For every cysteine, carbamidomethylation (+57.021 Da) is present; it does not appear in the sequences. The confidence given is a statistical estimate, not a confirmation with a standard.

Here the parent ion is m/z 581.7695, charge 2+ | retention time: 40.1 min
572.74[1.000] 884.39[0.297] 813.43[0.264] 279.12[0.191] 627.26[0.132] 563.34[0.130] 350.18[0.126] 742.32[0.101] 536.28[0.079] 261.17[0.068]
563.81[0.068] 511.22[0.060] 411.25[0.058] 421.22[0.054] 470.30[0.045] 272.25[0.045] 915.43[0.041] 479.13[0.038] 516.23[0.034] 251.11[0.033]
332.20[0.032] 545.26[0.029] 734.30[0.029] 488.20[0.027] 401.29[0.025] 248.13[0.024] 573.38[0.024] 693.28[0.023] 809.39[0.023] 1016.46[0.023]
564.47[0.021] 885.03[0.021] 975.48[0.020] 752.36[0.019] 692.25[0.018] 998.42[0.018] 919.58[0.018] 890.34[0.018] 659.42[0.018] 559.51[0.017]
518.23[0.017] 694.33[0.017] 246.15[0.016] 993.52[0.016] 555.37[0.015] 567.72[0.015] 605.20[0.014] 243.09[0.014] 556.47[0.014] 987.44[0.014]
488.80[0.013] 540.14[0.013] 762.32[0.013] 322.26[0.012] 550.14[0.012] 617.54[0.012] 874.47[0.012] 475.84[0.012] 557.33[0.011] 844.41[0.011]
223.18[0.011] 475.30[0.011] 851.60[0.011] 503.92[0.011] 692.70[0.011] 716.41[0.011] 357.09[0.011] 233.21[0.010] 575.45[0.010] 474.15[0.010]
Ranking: {"[Formyl]-IHAADSEYTK": "85%", "something unlisted": "15%"}
Modified residues: formylation on the N-terminus
Formula: C50H75N13O19
Share of listed intensity explained: 71%
Protein's organism: Prymnesium parvum
Neutral mass: 1161.524 Da
Order not shown by the fragments: S6-E7
Identified fragments: precursor-H2O++ = 572.74; y8 = 884.39; y7 = 813.43; b2 = 279.12; y5 = 627.26; b3 = 350.18; y6 = 742.32; b5 = 536.28; b2-H2O = 261.17; y9++ = 511.22; y3 = 411.25; b4 = 421.22; b8 = 915.43; a2 = 251.11; b3-H2O = 332.20; b7-H2O = 734.30; y2 = 248.13; b9 = 1016.46

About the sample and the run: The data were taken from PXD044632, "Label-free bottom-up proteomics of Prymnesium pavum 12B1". Biological source: Prymnesium parvum. The sample: strain: 12B1; material: lyophilized cell pellet; extract: tryptic peptides (urea/SDS lysate). The protease here was trypsin. Spectra were acquired by CID fragmentation; the instrument was Orbitrap Fusion. Fragment masses are of low resolution, good to about 0.5 m/z.